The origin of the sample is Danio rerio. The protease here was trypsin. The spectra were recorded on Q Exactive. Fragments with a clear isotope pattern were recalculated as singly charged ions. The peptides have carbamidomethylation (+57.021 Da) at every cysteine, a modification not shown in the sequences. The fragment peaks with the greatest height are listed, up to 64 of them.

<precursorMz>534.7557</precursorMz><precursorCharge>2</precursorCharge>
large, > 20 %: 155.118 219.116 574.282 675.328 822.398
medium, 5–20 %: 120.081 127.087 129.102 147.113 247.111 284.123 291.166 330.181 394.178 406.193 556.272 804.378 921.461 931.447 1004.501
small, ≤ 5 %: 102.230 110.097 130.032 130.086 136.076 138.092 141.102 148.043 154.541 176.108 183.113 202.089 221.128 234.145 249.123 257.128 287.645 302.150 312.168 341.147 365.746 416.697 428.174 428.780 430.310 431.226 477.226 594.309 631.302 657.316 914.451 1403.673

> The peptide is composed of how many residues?
Residue count: 10.

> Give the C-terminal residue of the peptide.
Lysine, K.

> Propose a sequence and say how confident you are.
1) M[+15.9949]VFTPADGSK: 99%

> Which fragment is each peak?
{"120.081": "Imm-F", "129.102": "y1-H2O", "130.086": "y1-NH3", "147.113": "y1", "183.113": "b2-CH4SO", "219.116": "a2", "221.128": "internal-FT-CO", "234.145": "y2", "247.111": "b2", "249.123": "internal-FT", "284.123": "internal-PAD", "287.645": "y6²⁺", "291.166": "y3", "330.181": "b3-CH4SO", "341.147": "internal-PADG", "394.178": "b3", "406.193": "y4", "428.174": "internal-PADGS", "431.226": "b4-CH4SO", "477.226": "y5", "556.272": "y6-H2O", "574.282": "y6", "657.316": "y7-H2O", "675.328": "y7", "804.378": "y8-H2O", "822.398": "y8", "921.461": "y9"}

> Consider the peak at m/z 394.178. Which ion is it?
The identity of the m/z 394.178 peak is b3: the first 3 residues (MVF), charge 1+.